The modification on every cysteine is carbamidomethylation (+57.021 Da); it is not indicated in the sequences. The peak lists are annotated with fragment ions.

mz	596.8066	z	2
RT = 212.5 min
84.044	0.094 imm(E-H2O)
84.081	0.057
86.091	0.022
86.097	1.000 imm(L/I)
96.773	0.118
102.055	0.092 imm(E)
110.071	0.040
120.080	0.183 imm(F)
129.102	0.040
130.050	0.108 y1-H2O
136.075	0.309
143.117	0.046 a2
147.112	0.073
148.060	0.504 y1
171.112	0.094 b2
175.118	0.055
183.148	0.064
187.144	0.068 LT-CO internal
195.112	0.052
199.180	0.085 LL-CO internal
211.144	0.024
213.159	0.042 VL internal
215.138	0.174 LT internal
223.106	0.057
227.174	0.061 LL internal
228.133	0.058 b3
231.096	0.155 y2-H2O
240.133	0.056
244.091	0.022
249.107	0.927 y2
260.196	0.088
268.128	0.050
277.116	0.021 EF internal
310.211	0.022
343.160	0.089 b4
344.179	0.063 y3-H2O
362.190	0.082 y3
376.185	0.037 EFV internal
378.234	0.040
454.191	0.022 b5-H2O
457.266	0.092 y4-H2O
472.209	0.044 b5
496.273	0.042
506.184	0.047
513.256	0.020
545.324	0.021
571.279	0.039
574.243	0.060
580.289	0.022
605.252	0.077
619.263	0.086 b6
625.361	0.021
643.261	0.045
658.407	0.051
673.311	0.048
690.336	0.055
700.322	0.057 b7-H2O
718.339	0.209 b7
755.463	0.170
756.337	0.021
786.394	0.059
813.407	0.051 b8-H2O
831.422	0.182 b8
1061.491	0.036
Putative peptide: LGGDEFVLLTE (prob. 0.99)
Explained intensity: 70%
Bonds covered: 9 of 10
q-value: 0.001
Observed mass: 1191.599 Da
Termini: one end was not made by the enzyme

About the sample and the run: Sample details: organism: Synechococcus; treatment: cyanophage infection. The digest was prepared with trypsin. Precursors were fragmented using HCD; instrument: Q Exactive.